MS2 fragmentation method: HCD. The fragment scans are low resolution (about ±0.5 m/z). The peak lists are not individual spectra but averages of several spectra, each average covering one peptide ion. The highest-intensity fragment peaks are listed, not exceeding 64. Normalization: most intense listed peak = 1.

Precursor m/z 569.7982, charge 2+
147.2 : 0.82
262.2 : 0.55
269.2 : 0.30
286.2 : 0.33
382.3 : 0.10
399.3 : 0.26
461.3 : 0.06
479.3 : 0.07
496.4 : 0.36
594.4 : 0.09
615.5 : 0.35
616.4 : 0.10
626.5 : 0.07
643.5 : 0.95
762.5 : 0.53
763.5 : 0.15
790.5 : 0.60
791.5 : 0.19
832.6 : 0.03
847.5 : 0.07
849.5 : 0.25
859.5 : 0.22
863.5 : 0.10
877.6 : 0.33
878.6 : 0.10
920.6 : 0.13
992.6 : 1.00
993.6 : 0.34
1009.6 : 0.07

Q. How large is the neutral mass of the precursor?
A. M = (m/z − 1.00728) × 2 = 1137.582 Da.

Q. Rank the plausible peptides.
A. ERLPFFSDK - confident

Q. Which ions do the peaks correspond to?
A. y1 at 147.2, y2 at 262.2, b2-17 at 269.2, b2 at 286.2, b3-17 at 382.3, b3 at 399.3, y4 or b4 at 496.4, y5 or b5 at 643.5, b6 at 790.5, b6 M+1 at 791.5, a7 at 849.5, b7-18 at 859.5, b7 at 877.6, b7 M+1 at 878.6, b8 at 992.6, b8 M+1 at 993.6, y8 at 1009.6

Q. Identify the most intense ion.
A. The ion at m/z 992.6 is b8, corresponding to the first 8 residues (ERLPFFSD), charge 1+.

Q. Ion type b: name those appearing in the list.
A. b2, b3, b6, b7 and b8.